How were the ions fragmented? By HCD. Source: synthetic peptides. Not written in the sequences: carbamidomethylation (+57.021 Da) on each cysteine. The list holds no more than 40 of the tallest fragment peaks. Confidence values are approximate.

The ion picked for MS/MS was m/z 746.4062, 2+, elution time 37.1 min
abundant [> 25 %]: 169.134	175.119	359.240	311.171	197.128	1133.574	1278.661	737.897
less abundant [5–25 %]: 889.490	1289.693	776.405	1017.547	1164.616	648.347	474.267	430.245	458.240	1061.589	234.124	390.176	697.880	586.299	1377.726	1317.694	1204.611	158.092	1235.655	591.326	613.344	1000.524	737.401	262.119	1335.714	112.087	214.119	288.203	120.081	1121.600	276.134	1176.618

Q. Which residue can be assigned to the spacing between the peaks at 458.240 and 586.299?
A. Peak-to-peak difference 128.059; matches glutamine (Q), residue mass 128.059.

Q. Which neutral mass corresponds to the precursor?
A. 1490.798 Da, i.e. (m/z − 1.00728) × 2.

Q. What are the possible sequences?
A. PVNFQLYRDAIR
Probability correct: 99%

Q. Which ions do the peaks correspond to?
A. {"112.09": "imm. R-NH3", "120.08": "imm. F", "158.09": "y1-NH3+", "169.13": "a2+", "175.12": "y1+", "197.13": "b2+", "214.12": "internal-VN", "234.12": "internal-NF-CO", "262.12": "internal-NF", "276.13": "internal-FQ", "288.20": "y2+", "311.17": "b3+", "359.24": "y3+", "390.18": "internal-NFQ", "430.25": "a4+", "458.24": "b4+", "474.27": "y4+", "586.30": "b5+", "591.33": "y9++", "613.34": "y5-NH3+", "648.35": "y10++", "697.88": "y11++", "737.40": "p-H2O++", "737.90": "p-NH3++", "776.41": "y6-NH3+", "889.49": "y7-NH3+", "1017.55": "y8-NH3+", "1133.57": "b9+", "1164.62": "y9-NH3+", "1176.62": "a10+", "1204.61": "b10+", "1278.66": "y10-NH3+", "1289.69": "a11+", "1317.69": "b11+", "1377.73": "y11-NH3+"}

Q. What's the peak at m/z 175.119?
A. Peak at m/z 175.119, assigned y1+: the last residue (R), charge 1+.